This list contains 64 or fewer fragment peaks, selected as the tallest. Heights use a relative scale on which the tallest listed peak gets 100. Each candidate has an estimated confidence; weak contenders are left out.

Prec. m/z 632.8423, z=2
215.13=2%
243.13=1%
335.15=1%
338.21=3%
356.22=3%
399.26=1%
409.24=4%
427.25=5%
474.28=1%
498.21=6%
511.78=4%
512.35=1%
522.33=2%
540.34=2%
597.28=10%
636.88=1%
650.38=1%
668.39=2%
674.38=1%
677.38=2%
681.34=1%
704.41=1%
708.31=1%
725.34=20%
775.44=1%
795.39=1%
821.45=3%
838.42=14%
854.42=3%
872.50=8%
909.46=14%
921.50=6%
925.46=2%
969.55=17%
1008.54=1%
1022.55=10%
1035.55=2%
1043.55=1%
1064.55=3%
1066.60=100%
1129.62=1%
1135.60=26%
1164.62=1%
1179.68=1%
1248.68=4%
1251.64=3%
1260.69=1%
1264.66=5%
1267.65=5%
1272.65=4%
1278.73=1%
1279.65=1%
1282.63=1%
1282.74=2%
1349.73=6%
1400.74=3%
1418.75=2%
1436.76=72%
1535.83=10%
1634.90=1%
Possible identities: {"EILALQVYC[Carbamidomethyl]R": 0.99}
Modifications: carbamidomethylation on C9 | Formula: C56H93N15O16S | Monoisotopic mass: 1263.6645 Da | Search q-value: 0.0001
Marked peaks: 335.15 [y2], 498.21 [y3], 597.28 [y4], 725.34 [y5], 838.42 [y6], 909.46 [y7], 1022.55 [y8], 511.78 [y8++], 356.22 [b3], 427.25 [b4], 540.34 [b5], 668.39 [b6], 708.31 [y5-NH3], 338.21 [b3-H2O], 409.24 [b4-H2O], 522.33 [b5-H2O], 650.38 [b6-H2O], 399.26 [a4], 1264.66 [prec]

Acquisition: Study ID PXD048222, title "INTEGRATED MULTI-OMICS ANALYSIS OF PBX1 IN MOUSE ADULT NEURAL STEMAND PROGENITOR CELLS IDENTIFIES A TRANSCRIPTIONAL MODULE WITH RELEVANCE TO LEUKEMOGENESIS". The sample under study is from Mus musculus. Digestion was done with trypsin. Acquired on timsTOF Pro 2. Fragment m/z values are singly charged equivalents where a charge could be assigned, and as recorded otherwise.